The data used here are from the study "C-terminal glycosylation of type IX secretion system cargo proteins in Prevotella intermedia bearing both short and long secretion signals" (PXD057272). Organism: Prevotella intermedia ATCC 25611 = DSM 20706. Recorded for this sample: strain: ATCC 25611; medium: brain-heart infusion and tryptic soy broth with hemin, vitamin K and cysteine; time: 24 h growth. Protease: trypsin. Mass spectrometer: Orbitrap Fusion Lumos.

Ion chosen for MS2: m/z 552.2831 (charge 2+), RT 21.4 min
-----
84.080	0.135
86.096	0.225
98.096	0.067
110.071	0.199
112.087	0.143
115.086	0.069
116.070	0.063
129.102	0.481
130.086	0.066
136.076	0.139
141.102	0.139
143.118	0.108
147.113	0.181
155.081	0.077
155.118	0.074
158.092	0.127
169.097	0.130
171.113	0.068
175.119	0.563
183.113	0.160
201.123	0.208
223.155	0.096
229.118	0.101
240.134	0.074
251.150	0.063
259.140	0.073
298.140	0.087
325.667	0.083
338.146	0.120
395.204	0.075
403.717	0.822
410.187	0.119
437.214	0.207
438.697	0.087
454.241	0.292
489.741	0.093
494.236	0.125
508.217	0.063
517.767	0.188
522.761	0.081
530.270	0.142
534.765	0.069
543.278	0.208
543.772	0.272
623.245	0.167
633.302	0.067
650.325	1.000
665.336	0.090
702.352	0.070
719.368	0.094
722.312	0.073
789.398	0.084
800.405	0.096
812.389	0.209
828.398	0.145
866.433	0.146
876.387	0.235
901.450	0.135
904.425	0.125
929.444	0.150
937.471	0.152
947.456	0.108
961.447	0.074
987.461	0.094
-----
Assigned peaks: a1+ (98.096); Imm-R-NH3 (112.087); Imm-Y (136.076); PG internal (155.081); a2+ (155.118); y1-NH3+ (158.092); y1+ (175.119); b2+ (183.113); y2-NH3+ (259.140); b3+ (298.140); y6++ (325.667); y7-NH3++ (395.204); y7++ (403.717); b4-NH3+ (437.214); b4+ (454.241); y9++ (489.741); precursor-H2O++ (543.278); precursor-NH3++ (543.772); y6-NH3+ (633.302); y6+ (650.325); b7+ (665.336); y7-NH3+ (789.398); a8+ (800.405); b8+ (828.398); a9+ (901.450); y8-NH3+ (904.425); b9+ (929.444); y9-NH3+ (961.447)
Sequences that fit:
* [Delta:H(2)C(2)]-VGDRPGGYTR: 0.85
Mass error: -0.3 ppm; Share of listed intensity explained: 54%; Bond coverage: 7 of 9; Protein match: Large ribosomal subunit protein bL17 (rplQ, A0A2D3L617); Position in protein: 87-96; Taxon: Prevotella intermedia; Stretches of unproven order: P5-G7